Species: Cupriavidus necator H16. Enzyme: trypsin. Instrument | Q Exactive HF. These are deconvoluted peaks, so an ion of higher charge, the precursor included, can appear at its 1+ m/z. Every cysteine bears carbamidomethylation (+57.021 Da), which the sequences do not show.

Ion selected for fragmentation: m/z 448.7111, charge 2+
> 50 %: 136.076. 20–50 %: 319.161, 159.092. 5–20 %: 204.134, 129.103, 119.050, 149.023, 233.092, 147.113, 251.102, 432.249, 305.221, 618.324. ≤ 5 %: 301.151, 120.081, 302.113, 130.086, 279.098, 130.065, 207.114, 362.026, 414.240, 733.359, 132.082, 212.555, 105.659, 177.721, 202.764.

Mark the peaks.
129.10 y1-H2O, 130.09 y1-NH3, 136.08 imm Y, 147.11 y1, 159.09 imm W, 204.13 y2, 251.10 a2, 279.10 b2, 301.15 y3-H2O, 302.11 int(DW), 319.16 y3, 414.24 y4-H2O, 432.25 y4, 618.32 y5, 733.36 y6

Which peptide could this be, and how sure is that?
YDWLDGK, probability 0.99

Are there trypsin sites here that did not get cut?
Zero.

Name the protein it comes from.
TonB-dependent receptor (BJN34_16955, A0A1U9UTJ6), residues 524 to 530; the same sequence is also encoded elsewhere (other genes: 1).

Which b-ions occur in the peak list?
b2.